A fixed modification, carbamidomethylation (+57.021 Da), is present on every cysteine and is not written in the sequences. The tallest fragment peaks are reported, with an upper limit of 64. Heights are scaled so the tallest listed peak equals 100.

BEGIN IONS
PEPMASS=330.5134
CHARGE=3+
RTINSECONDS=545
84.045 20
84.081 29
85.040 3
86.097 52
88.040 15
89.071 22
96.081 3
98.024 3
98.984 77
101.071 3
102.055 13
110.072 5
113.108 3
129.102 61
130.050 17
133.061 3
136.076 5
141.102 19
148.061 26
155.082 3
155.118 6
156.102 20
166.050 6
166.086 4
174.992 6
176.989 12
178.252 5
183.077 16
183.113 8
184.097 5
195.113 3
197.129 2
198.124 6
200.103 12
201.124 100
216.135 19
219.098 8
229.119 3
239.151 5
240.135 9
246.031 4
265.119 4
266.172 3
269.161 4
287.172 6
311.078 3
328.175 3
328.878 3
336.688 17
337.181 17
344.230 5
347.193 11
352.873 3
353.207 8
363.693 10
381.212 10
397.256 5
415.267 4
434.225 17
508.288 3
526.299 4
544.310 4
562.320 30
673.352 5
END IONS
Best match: DIAQKSKAE
Reliability: confident, 99%
Mods: none
Monoisotopic mass: 988.5189 Da
Mass error: -0.6 ppm
Intensity explained: 55%
Bond coverage: 6 of 8
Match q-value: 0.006
Neutral mass: 988.518 Da
Peak labels: 201.124 a2; 86.097 Imm-L/I; 562.320 y5; 84.081 Imm-K-NH3; 148.061 y1; 84.045 Imm-E-H2O; 216.135 KS internal; 434.225 y4; 130.050 y1-H2O; 336.688 y6-H2O(2+); 337.181 y6-NH3(2+); 88.040 a1; 102.055 Imm-E; 200.103 AQ internal; 347.193 y3; 381.212 y7(2+); 219.098 y2; 287.172 SKA internal; 198.124 KS-H2O internal; 344.230 KSK internal; 673.352 y6-NH3; 415.267 KSKA internal; 269.161 SKA-H2O internal; 544.310 y5-H2O; 229.119 b2; 101.071 Imm-Q

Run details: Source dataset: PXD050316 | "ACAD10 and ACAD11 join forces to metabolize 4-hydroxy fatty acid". The specimen is from Homo sapiens. Sample conditions: material: cell lysate affinity pull-down; extract: anti-HA pull-down. Digestion was done with Glu-C. Spectra were acquired by HCD fragmentation; the instrument was Orbitrap Fusion Lumos.